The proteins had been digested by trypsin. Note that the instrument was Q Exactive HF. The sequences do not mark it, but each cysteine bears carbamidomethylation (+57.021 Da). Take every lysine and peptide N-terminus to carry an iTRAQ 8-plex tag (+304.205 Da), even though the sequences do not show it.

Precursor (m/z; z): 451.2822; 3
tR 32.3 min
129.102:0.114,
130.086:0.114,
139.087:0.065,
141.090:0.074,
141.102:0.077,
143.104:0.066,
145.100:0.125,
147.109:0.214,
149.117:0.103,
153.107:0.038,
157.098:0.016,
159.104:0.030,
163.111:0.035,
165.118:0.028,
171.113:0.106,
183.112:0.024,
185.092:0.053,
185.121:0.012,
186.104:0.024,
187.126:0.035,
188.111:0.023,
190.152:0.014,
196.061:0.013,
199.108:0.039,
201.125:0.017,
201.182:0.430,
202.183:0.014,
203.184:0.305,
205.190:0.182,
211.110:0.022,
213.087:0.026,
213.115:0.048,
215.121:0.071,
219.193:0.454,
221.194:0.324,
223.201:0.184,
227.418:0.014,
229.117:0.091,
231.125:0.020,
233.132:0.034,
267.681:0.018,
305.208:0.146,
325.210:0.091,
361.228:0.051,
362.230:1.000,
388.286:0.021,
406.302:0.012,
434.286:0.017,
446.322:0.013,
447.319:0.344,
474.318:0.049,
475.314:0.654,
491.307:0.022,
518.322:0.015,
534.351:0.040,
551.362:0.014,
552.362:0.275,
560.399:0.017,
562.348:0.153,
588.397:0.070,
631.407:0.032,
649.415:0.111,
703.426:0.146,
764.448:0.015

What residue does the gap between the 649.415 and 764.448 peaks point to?
Gap: 115.033 | Match: aspartate (D) | Residue mass: 115.027

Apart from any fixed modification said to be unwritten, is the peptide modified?
None to report.

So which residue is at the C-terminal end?
That is lysine (K).

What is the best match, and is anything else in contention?
GIIDPTK
Estimated confidence: fairly high

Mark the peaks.
171.113 (int PT-28), 185.092 (int DP-28), 199.108 (int PT), 213.087 (int DP), 229.117 (int ID), 267.681 (y2-18^2), 305.208 (whole tag), 325.210 (y3^2), 362.230 (b1), 434.286 (y1-17), 447.319 (a2), 475.314 (b2), 534.351 (y2-18), 552.362 (y2), 560.399 (a3), 588.397 (b3), 631.407 (y3-18), 649.415 (y3), 703.426 (b4), 764.448 (y4)

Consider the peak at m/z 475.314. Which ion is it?
The ion observed at m/z 475.314 is b2. It represents the first 2 residues (GI), charge 1+.